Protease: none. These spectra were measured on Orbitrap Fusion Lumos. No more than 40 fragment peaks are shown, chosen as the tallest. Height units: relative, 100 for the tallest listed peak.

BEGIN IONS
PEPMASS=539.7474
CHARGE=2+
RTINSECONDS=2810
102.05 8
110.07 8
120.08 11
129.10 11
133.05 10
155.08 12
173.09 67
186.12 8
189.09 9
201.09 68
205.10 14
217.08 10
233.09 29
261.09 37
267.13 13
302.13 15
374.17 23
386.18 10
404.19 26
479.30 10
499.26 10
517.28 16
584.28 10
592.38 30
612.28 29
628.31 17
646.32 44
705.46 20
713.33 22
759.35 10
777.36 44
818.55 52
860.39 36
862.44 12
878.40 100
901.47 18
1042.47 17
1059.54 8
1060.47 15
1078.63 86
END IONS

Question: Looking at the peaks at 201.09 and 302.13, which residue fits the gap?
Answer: Taking the difference yields 101.04, in agreement with threonine (T), residue mass 101.05.

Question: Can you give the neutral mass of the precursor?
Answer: The m/z less the proton mass (1.00728), all multiplied by 2, is 1077.480 Da.

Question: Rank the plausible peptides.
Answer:
#1 AETMELHTF	0.99

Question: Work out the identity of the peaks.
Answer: immonium E at 102.05, immonium H at 110.07, immonium F at 120.08, a2 at 173.09, b2 at 201.09, int TM-CO at 205.10, int TM at 233.09, int ME at 261.09, y2 at 267.13, b3 at 302.13, int MEL at 374.17, y3-H2O at 386.18, y3 at 404.19, y4-H2O at 499.26, y4 at 517.28, y5-H2O at 628.31, y5 at 646.32, y6-H2O at 759.35, y6 at 777.36, y7-H2O at 860.39, y7 at 878.40